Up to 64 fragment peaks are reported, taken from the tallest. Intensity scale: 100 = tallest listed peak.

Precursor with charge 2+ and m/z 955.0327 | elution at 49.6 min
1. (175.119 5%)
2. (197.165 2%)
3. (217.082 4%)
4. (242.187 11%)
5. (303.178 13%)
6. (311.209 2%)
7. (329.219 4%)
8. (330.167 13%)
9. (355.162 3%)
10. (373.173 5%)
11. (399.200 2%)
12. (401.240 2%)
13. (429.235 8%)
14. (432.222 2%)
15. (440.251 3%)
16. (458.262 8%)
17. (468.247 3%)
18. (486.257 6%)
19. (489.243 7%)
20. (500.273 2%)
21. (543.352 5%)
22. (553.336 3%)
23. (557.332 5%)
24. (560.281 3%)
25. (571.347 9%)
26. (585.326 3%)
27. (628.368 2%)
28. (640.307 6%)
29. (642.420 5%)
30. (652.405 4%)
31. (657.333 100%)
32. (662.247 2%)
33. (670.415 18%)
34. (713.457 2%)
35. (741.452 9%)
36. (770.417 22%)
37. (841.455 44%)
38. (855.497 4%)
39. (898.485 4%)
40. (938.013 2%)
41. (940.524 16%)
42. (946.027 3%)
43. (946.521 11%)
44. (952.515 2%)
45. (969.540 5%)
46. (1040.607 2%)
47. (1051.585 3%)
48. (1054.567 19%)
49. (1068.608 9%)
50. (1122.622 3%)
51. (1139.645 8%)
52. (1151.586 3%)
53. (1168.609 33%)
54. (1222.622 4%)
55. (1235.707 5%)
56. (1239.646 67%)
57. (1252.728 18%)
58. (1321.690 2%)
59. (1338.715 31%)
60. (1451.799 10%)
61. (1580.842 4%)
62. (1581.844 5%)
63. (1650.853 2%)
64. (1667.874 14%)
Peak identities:
mz,ion
175.119,y1
303.178,y2
432.222,y3
489.243,y4
560.281,y5
657.333,y6
770.417,y7
841.455,y8
940.524,y9
1054.567,y10
1168.609,y11
1239.646,y12
1338.715,y13
1451.799,y14
1580.842,y15
1667.874,y16
898.485,y17++
242.187,b2
329.219,b3
458.262,b4
571.347,b5
670.415,b6
741.452,b7
855.497,b8
969.540,b9
1068.608,b10
1139.645,b11
1252.728,b12
640.307,y6-NH3
1151.586,y11-NH3
1222.622,y12-NH3
1321.690,y13-NH3
1650.853,y16-NH3
311.209,b3-H2O
440.251,b4-H2O
553.336,b5-H2O
652.405,b6-H2O
952.515,b9-NH3
1051.585,b10-NH3
1122.622,b11-NH3
1235.707,b12-NH3
543.352,a5
642.420,a6
713.457,a7
1040.607,a10
946.027,precursor-H2O++
946.521,precursor-NH3++
217.082,int(SE)
330.167,int(SEL)
355.162,int(PAGE)
399.200,int(VANN)
429.235,int(SELV)
1581.844,y15 isotope
Best candidate: LKSELVANNVALPAGEQR (confidence 99%)
Modifications: none
Monoisotopic mass: 1908.0429 Da
Backbone bonds with an ion: 17 of 17
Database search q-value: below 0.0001
Precursor neutral mass: 1908.051 Da

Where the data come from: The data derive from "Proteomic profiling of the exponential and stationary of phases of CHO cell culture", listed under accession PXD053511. The sample analysed here came from Cricetulus griseus. Experimental condition: strain: CHO-K1GS (non-antibody producing); material: cell pellet; medium: CD FortiCHO with 4 mM L-glutamine; treatment: cycloheximide before harvest; dose: 100 µg/ml for 5 min; time: 96 h (exponential phase). Digested with trypsin. The fragmentation method was HCD, and the measurements were made on Orbitrap Eclipse.